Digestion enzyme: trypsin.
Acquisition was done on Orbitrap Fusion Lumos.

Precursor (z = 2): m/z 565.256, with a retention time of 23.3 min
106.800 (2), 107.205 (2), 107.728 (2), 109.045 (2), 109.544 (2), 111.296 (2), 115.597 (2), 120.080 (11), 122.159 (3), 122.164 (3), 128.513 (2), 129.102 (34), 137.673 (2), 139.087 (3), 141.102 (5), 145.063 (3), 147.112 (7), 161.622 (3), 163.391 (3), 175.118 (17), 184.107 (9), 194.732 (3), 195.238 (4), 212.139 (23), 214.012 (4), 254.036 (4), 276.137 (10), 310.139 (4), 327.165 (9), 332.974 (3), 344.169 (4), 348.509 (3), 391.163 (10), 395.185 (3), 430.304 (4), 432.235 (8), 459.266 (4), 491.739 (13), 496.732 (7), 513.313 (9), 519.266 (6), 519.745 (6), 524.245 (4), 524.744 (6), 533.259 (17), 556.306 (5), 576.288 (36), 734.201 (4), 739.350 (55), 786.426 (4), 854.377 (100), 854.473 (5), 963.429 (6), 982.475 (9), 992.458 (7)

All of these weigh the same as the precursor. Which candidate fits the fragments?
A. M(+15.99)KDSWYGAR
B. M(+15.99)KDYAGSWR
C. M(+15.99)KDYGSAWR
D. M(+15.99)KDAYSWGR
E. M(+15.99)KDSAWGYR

C, i.e. M(+15.99)KDYGSAWR. The number of matched b and y ions is 7 for A, 8 for B, 10 for C, 7 for D and 7 for E.

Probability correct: 99%
Assignments:
* 854.377 = y7
* 739.350 = y6
* 576.288 = y5
* 212.139 = b2-CH4SO
* 533.259 = p-CH4SO(2+)
* 175.118 = y1
* 491.739 = y8(2+)
* 276.137 = b2
* 391.163 = b3
* 327.165 = b3-CH4SO
* 982.475 = y8
* 432.235 = y3
* 519.266 = y4
* 344.169 = y2-NH3